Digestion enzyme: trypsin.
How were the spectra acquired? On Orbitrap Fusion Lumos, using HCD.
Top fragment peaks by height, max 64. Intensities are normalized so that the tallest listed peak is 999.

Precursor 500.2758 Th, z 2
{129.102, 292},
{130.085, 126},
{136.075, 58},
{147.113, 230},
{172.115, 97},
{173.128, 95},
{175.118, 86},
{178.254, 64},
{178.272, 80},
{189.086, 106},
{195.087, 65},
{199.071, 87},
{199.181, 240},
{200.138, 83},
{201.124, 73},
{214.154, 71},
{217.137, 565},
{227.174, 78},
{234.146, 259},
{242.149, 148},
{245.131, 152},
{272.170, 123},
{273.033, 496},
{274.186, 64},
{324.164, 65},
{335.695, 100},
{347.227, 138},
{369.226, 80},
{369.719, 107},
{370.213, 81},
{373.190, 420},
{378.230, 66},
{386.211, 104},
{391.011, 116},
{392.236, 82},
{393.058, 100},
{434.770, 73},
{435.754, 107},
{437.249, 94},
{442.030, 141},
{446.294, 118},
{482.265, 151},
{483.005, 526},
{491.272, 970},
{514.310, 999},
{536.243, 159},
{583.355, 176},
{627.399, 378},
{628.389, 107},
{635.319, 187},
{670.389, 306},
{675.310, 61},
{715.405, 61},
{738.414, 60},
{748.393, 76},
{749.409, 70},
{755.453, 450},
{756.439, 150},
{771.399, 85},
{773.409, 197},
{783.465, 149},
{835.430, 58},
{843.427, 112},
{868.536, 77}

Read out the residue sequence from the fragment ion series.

The neutral mass of the precursor (m/z 500.2758, 2+) is 998.537 Da.

y series, C-terminal residue first, counted from water plus a proton (19.018):
y1 147.113: +128.095 = K
y2 234.146: +87.033 = S
y3 347.227: +113.081 = L/I
y4 446.294: +99.067 = V
y5 583.355: +137.061 = H
y6 670.389: +87.034 = S
y7 783.465: +113.076 = L/I
The gap from the last y ion to the whole peptide (MH+) is 216.08, which corresponds to a mass that would fit D + T, or E + S

Sequence with mass gaps: <gap 216.08>LSHVLSK. Any L could be I.

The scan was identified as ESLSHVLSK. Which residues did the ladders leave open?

216.08: ES, 216.075 by calculation
Whole peptide: calculated 998.540 Da, measured 998.537.

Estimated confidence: confident, 99%
Explained peaks: y1 (147.11) | y2 (234.15) | y3 (347.23) | y4 (446.29) | y5 (583.36) | y6 (670.39) | y6^2 (335.70) | y7 (783.47) | y7^2 (392.24) | y8^2 (435.75) | y1-H2O (129.10) | y1-NH3 (130.09) | b2-H2O (199.07) | b5-H2O (536.24) | b6-H2O (635.32) | b7-H2O (748.39) | b8-H2O (835.43) | a2 (189.09) | prec-H2O^2 (491.27) | internal-SHV (324.16) | internal-LSHV (437.25)